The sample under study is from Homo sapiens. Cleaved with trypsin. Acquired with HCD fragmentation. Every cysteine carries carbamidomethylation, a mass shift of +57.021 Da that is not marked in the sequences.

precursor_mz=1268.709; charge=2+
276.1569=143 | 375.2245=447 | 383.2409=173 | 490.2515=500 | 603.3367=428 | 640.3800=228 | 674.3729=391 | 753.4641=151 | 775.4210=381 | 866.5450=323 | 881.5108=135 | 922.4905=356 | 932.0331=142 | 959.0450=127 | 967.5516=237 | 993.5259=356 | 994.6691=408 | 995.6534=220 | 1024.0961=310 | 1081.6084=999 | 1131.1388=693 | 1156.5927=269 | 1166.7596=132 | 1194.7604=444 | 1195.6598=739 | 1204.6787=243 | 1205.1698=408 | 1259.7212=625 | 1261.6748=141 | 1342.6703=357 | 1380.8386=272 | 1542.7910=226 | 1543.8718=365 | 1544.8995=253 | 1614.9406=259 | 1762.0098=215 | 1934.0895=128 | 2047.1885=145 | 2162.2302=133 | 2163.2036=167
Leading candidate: [Acetyl]-ALRKELLKSIWYAFTALDVEK
Posterior probability: 95%
Mods: acetylation on the N-terminus; Cleavages seen: 16 of 20; Source protein: Differentially expressed in FDCP 6 homolog (DEF6, Q9H4E7); Protein positions: 2-22; Organism: Homo sapiens; Neutral mass: 2535.403 Da; Residues the ladder does not order: A1-R3, K4-E5, S9-I10
Peak annotations:
276.1569=143 y2+ | 375.2245=447 y3+ | 383.2409=173 b3+ | 490.2515=500 y4+ | 603.3367=428 y5+ | 640.3800=228 b5+ | 674.3729=391 y6+ | 753.4641=151 b6+ | 775.4210=381 y7+ | 866.5450=323 b7+ | 881.5108=135 b14++ | 922.4905=356 y8+ | 932.0331=142 b15++ | 959.0450=127 b16-NH3++ | 967.5516=237 b16++ | 993.5259=356 y9+ | 994.6691=408 ? | 995.6534=220 ? | 1024.0961=310 b17++ | 1081.6084=999 b18++ | 1131.1388=693 b19++ | 1156.5927=269 y10+ | 1166.7596=132 a10+ | 1194.7604=444 b10+ | 1195.6598=739 b20++ | 1204.6787=243 ? | 1205.1698=408 ? | 1259.7212=625 prec-H2O++ | 1261.6748=141 ? | 1342.6703=357 y11+ | 1380.8386=272 b11+ | 1542.7910=226 y13+ | 1543.8718=365 ? | 1544.8995=253 ? | 1614.9406=259 b13+ | 1762.0098=215 b14+ | 1934.0895=128 b16+ | 2047.1885=145 b17+ | 2162.2302=133 ? | 2163.2036=167 ?